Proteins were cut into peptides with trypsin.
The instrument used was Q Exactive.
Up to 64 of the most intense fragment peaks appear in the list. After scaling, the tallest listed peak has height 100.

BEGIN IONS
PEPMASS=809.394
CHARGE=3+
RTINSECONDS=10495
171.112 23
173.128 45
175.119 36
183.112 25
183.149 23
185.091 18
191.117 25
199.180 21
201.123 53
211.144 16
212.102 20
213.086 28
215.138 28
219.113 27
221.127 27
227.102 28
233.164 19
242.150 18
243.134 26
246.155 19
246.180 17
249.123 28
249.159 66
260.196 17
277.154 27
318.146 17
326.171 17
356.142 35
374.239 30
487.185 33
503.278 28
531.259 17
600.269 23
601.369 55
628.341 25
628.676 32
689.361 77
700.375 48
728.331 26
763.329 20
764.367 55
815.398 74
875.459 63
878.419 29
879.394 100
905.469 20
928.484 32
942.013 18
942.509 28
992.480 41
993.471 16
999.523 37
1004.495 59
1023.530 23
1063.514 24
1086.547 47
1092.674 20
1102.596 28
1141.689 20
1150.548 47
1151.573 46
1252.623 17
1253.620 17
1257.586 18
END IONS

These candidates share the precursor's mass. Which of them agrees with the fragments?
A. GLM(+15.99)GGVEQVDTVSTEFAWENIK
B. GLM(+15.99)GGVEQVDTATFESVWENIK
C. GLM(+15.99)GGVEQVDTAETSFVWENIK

Choice B, GLM(+15.99)GGVEQVDTATFESVWENIK. Matching the b and y ions to the spectrum gives 7 for A, 11 for B and 8 for C.

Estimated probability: 0.99
Assigned peaks:
171.11 b2+
260.20 y2+
318.15 b3+
374.24 y3+
503.28 y4+
531.26 b6+
689.36 y5+
875.46 y7+
1004.50 y8+
1151.57 y9+
1252.62 y10+
1253.62 y10+ 13C
1257.59 b13-H2O+
Looks chimeric with: IYPEEMIQTGISAIDGM(+15.99)NSIAR/3 at m/z 809.06, with y1+ 175.12, y2+ 246.16, b2+ 277.15, b6+ 763.33, y7+ 764.37, y8+ 879.39, y9+ 992.48, y10+ 1063.51, y11+ 1150.55